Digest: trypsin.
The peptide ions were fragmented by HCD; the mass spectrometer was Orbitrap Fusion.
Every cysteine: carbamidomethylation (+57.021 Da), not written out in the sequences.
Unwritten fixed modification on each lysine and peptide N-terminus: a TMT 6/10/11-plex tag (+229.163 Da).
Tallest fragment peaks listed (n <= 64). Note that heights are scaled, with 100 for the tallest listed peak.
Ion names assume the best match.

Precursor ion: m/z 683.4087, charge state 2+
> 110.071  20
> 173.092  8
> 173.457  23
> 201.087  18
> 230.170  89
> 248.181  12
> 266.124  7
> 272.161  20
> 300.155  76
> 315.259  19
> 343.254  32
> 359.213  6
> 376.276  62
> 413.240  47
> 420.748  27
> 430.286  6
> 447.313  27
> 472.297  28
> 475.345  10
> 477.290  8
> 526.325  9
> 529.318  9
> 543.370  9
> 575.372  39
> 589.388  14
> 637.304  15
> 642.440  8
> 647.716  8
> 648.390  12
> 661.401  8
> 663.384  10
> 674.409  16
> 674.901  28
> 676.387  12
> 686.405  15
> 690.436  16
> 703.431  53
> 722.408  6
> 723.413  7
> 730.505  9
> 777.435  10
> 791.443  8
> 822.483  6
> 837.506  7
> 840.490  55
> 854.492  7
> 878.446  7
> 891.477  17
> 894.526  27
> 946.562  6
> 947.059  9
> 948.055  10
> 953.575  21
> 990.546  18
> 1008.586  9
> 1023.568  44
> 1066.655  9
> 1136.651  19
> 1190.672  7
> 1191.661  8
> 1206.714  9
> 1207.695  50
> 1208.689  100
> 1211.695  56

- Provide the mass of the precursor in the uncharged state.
  1364.803 Da = 2 × (m/z − 1.00728).

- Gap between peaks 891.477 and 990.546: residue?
  Subtraction gives 99.069, which matches the residue mass of valine (V) (99.068).

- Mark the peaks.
  y(1) 376.276 | y(2) 475.345 | y(3) 589.388 | y(4) 690.436 | y(5) 837.506 | y(6) 894.526 | y(7) 1023.568 | b(1) 343.254 | b(2) 472.297 | b(3) 529.318 | b(4) 676.387 | b(5) 777.435 | b(6) 891.477 | b(7) 990.546 | a(1) 315.259 | a(4) 648.390 | p-H2O(2+) 674.409 | p-NH3(2+) 674.901 | intact tag 230.170

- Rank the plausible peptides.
  IEGFTNVK
Match probability: 0.99

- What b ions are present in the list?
  b1, b2, b3, b4, b5, b6 and b7.

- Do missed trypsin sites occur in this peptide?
  No.

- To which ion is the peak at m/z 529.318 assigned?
  m/z: 529.318 | Ion: b(3) | Description: the first 3 residues (IEG), charge 1+

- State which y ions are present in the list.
  y1, y2, y3, y4, y5, y6 and y7.